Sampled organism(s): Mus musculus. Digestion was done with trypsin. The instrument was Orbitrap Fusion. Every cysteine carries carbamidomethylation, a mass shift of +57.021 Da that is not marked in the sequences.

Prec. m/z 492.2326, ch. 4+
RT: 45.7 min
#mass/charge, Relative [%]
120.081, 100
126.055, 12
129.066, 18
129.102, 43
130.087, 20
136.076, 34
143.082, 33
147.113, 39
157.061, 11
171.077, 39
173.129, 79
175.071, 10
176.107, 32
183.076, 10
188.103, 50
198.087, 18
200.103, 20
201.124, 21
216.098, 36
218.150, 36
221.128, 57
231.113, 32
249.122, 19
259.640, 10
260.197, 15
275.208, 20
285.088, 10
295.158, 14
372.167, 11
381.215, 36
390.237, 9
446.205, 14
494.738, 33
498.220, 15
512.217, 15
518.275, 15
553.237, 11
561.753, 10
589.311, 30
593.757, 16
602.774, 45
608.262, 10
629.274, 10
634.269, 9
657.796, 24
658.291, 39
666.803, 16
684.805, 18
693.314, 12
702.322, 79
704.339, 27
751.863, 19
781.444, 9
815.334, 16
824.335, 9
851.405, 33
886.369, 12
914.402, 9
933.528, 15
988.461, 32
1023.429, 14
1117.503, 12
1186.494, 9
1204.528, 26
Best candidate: NTFTVAQSEHFDAHYAK 99%
Matched intensity: 67%; Backbone bonds with an ion: 14 of 16; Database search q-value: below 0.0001; Measured neutral mass: 1964.901 Da; Order not fixed by the main ion series: N1-T2, F3-T4
Interpreted peaks: 120.081: imm(F) | 129.102: y1-H2O | 130.087: y1-NH3 | 136.076: imm(Y) | 147.113: y1 | 188.103: a2 | 198.087: b2-H2O | 200.103: internal AQ | 201.124: y2-NH3 | 216.098: b2 | 218.150: y2 | 221.128: internal TF-CO | 231.113: internal TF-H2O | 249.122: internal TF | 259.640: y4 2+ | 295.158: y5 2+ | 372.167: internal AHY | 381.215: y3 | 446.205: b4-H2O | 494.738: y8 2+ | 518.275: y4 | 589.311: y5 | 602.774: y10 2+ | 657.796: y11-H2O 2+ | 658.291: y11-NH3 2+ | 666.803: y11 2+ | 693.314: y12-H2O 2+ | 702.322: y12 2+ | 704.339: y6 | 751.863: y13 2+ | 851.405: y7 | 988.461: y8 | 1117.503: y9 | 1204.528: y10